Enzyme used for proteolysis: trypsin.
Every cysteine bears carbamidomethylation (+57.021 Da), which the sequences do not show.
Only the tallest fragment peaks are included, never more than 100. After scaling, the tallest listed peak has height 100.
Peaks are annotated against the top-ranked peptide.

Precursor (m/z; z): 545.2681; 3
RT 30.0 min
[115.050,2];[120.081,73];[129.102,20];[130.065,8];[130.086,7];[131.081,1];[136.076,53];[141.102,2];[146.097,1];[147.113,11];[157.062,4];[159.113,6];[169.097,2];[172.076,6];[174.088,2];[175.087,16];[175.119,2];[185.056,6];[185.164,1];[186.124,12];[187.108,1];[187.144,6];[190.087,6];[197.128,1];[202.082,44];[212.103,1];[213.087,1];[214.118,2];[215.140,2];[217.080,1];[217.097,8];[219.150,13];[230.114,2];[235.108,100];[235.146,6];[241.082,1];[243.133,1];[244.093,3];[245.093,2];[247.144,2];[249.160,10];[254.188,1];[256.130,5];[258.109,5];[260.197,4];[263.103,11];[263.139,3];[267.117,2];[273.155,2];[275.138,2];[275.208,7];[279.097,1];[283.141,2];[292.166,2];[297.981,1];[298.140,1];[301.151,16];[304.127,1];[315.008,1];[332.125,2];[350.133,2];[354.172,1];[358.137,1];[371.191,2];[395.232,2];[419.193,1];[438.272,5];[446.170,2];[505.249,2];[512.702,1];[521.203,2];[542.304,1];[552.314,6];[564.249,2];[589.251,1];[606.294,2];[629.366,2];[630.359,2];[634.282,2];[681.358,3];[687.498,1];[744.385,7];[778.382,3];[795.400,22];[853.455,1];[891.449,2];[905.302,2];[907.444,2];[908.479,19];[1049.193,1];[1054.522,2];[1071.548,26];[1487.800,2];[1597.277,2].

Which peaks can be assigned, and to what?
* 147.113 = y1 +K
* 275.208 = y2 +K
* 438.272 = y3 +Y
* 552.314 = y4 +N
* 681.358 = y5 +E
* 795.400 = y6 +N
* 908.479 = y7 +L
* 1071.548 = y8 +Y
* 263.103 = b2 +DF
* 350.133 = b3 +S
* 129.102 = y1-H2O
* 130.086 = y1-NH3
* 1054.522 = y8-NH3
* 245.093 = b2-H2O
* 332.125 = b3-H2O
* 446.170 = b4-H2O
* 235.108 = a2
* 174.088 = int SN-CO
* 186.124 = int NV-CO
* 202.082 = int SN
* 214.118 = int NV
* 235.146 = int VY-CO
* 244.093 = int NE
* 263.139 = int VY
* 283.141 = int SNV-H2O
* 292.166 = int YK
* 301.151 = int SNV
* 358.137 = int NEN
* 521.203 = int NENY
* 120.081 = imm. F
* 136.076 = imm. Y

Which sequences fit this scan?
1) DFSNVYLNENYKK	99%

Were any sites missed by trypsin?
The sequence shows 1: after K12.

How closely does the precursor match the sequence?
The m/z should be 545.2667 in theory, so the error is +2.5 ppm.

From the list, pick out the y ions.
y1, y2, y3, y4, y5, y6, y7 and y8.